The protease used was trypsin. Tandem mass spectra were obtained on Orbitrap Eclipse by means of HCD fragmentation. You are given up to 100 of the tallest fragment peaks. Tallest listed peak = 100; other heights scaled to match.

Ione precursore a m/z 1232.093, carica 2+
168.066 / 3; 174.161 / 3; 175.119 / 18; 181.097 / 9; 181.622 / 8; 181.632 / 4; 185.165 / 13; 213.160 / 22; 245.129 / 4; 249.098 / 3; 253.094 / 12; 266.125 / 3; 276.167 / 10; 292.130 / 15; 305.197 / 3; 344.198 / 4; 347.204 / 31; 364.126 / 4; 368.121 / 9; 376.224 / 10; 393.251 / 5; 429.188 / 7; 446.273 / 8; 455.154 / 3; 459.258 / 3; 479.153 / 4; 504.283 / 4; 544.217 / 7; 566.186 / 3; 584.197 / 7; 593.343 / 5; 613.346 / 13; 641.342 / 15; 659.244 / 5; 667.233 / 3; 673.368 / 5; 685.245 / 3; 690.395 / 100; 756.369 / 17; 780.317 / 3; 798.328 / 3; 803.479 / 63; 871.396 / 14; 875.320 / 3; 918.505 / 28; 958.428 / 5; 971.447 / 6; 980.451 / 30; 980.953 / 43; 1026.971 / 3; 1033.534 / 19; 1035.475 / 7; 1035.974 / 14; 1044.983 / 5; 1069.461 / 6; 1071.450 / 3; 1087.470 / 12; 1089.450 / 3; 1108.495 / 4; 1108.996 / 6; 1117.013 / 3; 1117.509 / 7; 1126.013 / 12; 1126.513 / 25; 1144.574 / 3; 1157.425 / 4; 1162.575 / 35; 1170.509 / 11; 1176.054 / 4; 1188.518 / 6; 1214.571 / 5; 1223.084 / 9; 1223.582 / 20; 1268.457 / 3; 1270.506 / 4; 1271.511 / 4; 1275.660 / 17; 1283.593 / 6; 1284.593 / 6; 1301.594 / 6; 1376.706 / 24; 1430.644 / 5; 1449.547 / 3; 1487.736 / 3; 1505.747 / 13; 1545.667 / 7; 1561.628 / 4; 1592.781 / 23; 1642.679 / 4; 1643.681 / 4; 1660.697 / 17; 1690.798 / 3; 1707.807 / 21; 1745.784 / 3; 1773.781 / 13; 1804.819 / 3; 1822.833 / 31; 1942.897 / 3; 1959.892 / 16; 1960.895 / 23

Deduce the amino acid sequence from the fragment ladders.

The precursor is at m/z 1232.093, its charge is 2+, and its neutral mass is 2462.171 Da.

y ladder, read from the C-terminal end, beginning with water plus a proton (19.018):
y1 175.119: +156.101 = R
y2 276.167: +101.048 = T
y3 347.204: +71.037 = A
y4 446.273: +99.069 = V
y5 593.343: +147.070 = F
y6 690.395: +97.052 = P
y7 803.479: +113.084 = L/I
y8 918.505: +115.026 = D
y9 1033.534: +115.029 = D
y10 1162.575: +129.041 = E
y11 1275.660: +113.085 = L/I
y12 1376.706: +101.046 = T
y13 1505.747: +129.041 = E
y14 1592.781: +87.034 = S
y15 1707.807: +115.026 = D
y16 1822.833: +115.026 = D
y17 1959.892: +137.059 = H
The whole peptide (MH+) lies 503.29 above the last y ion, matching residues not identified by this step

b ladder as read from the N-terminus, with a proton (1.007) as the base:
b2 213.160: +212.153 = maybe L/I + V; order not shown
b3 376.224: +163.064 = Y
b4 504.283: +128.059 = Q
b5 641.342: +137.059 = H
b6 756.369: +115.027 = D
b7 871.396: +115.027 = D
b8 958.428: +87.032 = S
b9 1087.470: +129.042 = E
b10 1188.518: +101.048 = T
b11 1301.594: +113.076 = L/I
b12 1430.644: +129.050 = E
b13 1545.667: +115.023 = D
b14 1660.697: +115.030 = D
b15 1773.781: +113.084 = L/I

That gives <gap 212.153>YQHDDSETLEDDLPFVATR; these steps do not settle the rest. I and L are not distinguished.

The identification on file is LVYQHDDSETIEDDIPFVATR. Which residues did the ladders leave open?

The gap of 212.153 is LV, calculated 212.152.
Its calculated mass is 2462.160 Da, and the precursor gives 2462.171.

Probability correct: 0.99
Assigned peaks: 690.395 y6 | 803.479 y7 | 980.953 y17 2+ 13C | 1162.575 y10 | 1822.833 y16 | 347.204 y3 | 980.451 y17 2+ | 918.505 y8 | 1126.513 y19 2+ 13C | 1376.706 y12 | 1960.895 y17 13C | 1592.781 y14 | 213.160 b2 | 1707.807 y15 | 1223.582 prec-NH3 2+ | 1033.534 y9 | 175.119 y1 | 1275.660 y11 | 756.369 b6 | 1660.697 b14 | 1959.892 y17 | 641.342 b5 | 292.130 int(YQ) | 1035.974 y18-NH3 2+ | 871.396 b7 | 613.346 a5 | 1773.781 b15 | 185.165 a2 | 1505.747 y13 | 1087.470 b9 | 253.094 int(HD) | 1126.013 y19 2+ | 1170.509 b10-H2O | 376.224 b3 | 276.167 y2 | 1223.084 prec-H2O 2+ | 368.121 int(HDD) | 446.273 y4 | 429.188 int(YQH) | 1117.509 y19-NH3 2+ | 1545.667 b13 | 544.217 int(YQHD) | 1035.475 y18-H2O 2+ | 971.447 y17-H2O 2+ | 1188.518 b10 | 1284.593 b11-H2O 13C | 1283.593 b11-H2O | 1301.594 b11 | 1069.461 b9-H2O | 593.343 y5 | 673.368 y6-NH3 | 958.428 b8 | 1430.644 b12 | 1643.681 b14-NH3 | 504.283 b4 | 344.198 int(PFV) | 245.129 int(PF) | 1642.679 b14-H2O | 266.125 int(QH) | 1487.736 y13-H2O | 1745.784 a15 | 455.154 int(HDDS) | 1804.819 y16-H2O | 1117.013 y19-H2O 2+ | 1144.574 y10-H2O